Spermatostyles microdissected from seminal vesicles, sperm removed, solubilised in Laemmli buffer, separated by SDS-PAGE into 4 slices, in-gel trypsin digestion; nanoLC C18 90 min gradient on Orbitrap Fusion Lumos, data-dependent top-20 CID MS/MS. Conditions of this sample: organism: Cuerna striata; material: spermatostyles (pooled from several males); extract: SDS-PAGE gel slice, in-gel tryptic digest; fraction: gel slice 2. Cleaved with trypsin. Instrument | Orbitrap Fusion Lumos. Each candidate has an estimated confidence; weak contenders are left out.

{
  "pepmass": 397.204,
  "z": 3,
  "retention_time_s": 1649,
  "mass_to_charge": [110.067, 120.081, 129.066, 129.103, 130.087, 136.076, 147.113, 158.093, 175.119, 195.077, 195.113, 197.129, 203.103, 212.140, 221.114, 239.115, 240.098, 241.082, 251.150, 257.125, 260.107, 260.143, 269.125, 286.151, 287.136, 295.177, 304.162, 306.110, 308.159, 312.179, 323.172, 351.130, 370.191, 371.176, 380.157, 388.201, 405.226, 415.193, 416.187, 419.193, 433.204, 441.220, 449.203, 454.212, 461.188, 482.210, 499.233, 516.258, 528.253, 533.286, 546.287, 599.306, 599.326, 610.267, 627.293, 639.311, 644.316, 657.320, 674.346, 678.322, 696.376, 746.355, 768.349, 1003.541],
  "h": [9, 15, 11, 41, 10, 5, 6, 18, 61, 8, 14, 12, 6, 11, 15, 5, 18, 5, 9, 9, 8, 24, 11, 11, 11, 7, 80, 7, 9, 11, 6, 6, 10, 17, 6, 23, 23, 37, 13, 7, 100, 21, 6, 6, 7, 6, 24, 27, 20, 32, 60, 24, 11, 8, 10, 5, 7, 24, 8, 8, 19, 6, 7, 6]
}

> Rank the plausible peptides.
KMQQQLEER
P(correct): 99%

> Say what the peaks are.
175.119 y1; 304.162 y2; 433.204 y3; 546.287 y4; 674.346 y5; 260.143 b2; 388.201 b3; 516.258 b4; 644.316 b5; 158.093 y1-NH3; 286.151 y2-H2O; 287.136 y2-NH3; 415.193 y3-H2O; 657.320 y5-NH3; 370.191 b3-H2O; 371.176 b3-NH3; 499.233 b4-NH3; 627.293 b5-NH3; 257.125 QQ internal; 260.107 MQ internal

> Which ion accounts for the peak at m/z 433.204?
m/z 433.204 represents y3, namely the last 3 residues (EER), charge 1+.